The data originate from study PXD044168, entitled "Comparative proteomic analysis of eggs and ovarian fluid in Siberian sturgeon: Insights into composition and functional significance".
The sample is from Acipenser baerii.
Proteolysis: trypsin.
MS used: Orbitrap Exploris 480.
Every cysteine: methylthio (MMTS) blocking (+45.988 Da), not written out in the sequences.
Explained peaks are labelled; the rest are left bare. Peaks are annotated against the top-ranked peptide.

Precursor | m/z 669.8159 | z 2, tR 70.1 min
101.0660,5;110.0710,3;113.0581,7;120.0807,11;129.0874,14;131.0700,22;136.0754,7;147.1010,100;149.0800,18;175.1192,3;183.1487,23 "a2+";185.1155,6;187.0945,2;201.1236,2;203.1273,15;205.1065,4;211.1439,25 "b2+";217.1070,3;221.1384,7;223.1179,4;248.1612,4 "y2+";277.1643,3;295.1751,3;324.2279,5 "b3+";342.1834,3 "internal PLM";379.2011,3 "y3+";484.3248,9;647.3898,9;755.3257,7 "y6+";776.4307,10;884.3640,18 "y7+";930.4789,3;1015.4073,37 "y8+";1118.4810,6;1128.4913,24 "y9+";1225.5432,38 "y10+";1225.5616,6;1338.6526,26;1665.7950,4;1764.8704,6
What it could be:
1) LPLMECVQMTK: 99%
PTMs: only the fixed ones | Matched intensity: 37% | Bond coverage: 7 of 10 | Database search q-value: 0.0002